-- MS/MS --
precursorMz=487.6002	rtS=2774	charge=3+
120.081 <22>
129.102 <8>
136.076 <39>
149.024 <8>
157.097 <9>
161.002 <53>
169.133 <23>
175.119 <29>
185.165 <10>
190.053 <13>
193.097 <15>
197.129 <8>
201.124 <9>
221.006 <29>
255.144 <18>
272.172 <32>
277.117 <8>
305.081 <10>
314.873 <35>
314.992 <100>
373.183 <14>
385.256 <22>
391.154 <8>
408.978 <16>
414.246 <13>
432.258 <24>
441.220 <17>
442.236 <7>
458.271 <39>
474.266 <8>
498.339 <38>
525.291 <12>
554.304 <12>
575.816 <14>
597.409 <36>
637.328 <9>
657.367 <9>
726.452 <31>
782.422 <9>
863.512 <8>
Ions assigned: 175.119 y1 +R, 272.172 y2 +P, 385.256 y3 +L, 498.339 y4 +L, 597.409 y5 +V, 726.452 y6 +E, 863.512 y7 +H, 432.258 y7^2+, 525.291 y9^2+ +GE, 575.816 y10^2+ +T, 255.144 y2-17
Leading candidate: NPVTGEHEVLLPR (very strong)
Mods: none
Calculated monoisotopic mass: 1459.7783 Da
Explained intensity: 32%
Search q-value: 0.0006
Protein match: ubiquitinyl hydrolase 1 (PTSG_09392, F2UMH7)
Order taken from the database: N1-V3, G5-E6

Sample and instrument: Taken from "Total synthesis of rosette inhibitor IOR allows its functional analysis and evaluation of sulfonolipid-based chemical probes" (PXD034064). The enzyme used for digestion was trypsin.